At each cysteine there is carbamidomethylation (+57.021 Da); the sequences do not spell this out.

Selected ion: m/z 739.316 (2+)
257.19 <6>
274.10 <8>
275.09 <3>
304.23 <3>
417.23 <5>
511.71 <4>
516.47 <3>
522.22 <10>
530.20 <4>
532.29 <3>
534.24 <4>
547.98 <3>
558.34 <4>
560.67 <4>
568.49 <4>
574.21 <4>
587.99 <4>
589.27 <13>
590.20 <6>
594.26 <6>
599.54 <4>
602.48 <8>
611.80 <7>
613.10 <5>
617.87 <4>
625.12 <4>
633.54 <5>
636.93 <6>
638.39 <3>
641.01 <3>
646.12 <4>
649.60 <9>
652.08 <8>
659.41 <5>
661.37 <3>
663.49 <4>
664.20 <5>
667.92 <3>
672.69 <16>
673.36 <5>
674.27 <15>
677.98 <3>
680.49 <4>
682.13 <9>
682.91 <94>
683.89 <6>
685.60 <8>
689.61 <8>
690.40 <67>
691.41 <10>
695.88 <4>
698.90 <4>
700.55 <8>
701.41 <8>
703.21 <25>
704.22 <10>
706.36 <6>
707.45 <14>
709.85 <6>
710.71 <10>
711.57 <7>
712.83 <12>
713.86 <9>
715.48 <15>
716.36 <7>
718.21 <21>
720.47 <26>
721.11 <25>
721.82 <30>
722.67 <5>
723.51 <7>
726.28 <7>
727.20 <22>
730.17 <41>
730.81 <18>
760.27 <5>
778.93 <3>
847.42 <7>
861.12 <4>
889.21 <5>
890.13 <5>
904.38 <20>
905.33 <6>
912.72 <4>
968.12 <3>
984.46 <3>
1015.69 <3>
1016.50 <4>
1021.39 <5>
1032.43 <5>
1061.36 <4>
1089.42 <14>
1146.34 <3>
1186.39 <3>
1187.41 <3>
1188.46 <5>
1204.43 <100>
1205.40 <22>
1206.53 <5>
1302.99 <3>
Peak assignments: 304.23 (y2); 417.23 (y3); 532.29 (y4); 589.27 (y5); 718.21 (y6); 847.42 (y7); 904.38 (y8); 1032.43 (y9); 1089.42 (y10); 1204.43 (y11); 682.91 (y12(2+)); 274.10 (b2); 574.21 (b5); 760.27 (b7); 889.21 (b8); 1061.36 (b10); 1186.39 (y11-H2O); 1187.41 (y11-NH3); 613.10 (b6-H2O); 730.17 (p-H2O(2+)); 590.20 (y5 isotope); 905.33 (y8 isotope); 1205.40 (y11 isotope)
What it could be: {"ICDGQGEEGDIER": "very high"}
Mods: only the fixed ones
Chemical formula: C57H92N18O26S
Backbone bonds with an ion: 11 of 12
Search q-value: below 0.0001
Measured neutral mass: 1476.617 Da

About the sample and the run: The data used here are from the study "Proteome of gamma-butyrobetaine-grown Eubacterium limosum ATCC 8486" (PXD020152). The sample was taken from Eubacterium limosum. The protease here was trypsin. The experiment used Orbitrap Fusion as its mass spectrometer. The fragment scans are low resolution (about ±0.5 m/z).